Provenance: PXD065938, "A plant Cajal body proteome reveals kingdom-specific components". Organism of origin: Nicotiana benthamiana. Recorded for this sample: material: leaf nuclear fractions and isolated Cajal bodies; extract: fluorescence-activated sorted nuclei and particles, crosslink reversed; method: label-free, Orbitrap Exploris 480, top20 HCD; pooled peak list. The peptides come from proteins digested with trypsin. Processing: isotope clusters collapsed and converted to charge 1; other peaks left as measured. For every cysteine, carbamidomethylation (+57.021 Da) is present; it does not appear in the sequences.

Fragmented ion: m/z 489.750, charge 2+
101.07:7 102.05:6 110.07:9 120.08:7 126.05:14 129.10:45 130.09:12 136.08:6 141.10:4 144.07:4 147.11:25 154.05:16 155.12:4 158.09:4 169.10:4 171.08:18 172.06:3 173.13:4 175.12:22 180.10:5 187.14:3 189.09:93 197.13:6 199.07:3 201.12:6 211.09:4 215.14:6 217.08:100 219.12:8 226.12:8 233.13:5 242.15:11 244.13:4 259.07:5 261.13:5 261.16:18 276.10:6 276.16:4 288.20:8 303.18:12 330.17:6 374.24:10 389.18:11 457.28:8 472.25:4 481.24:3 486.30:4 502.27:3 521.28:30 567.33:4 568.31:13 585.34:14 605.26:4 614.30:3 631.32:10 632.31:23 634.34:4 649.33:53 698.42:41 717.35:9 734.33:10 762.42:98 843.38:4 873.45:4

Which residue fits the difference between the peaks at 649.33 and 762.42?
With a residue mass of 113.08, leucine or isoleucine (L/I) matches the gap of 113.09.

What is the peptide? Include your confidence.
SEIQM(+15.99)LNK
Posterior probability: 0.99

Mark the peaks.
imm Q 101.07, imm E 102.05, y1-18 129.10, y1-17 130.09, y1 147.11, a2 189.09, b2-18 199.07, b2 217.08, int(M(+15.99)L-28) 233.13, int(IQ) 242.15, y2-17 244.13, int(M(+15.99)L) 261.13, y2 261.16, int(QM(+15.99)) 276.10, b3 330.17, y3 374.24, int(IQM(+15.99)) 389.18, y4-64 457.28, prec-17^2+ 481.24, int(IQM(+15.99)L) 502.27, y4 521.28, y5-64 585.34, b5 605.26, y5-17 632.31, y5 649.33, y6-64 698.42, y6 762.42, y7-18 873.45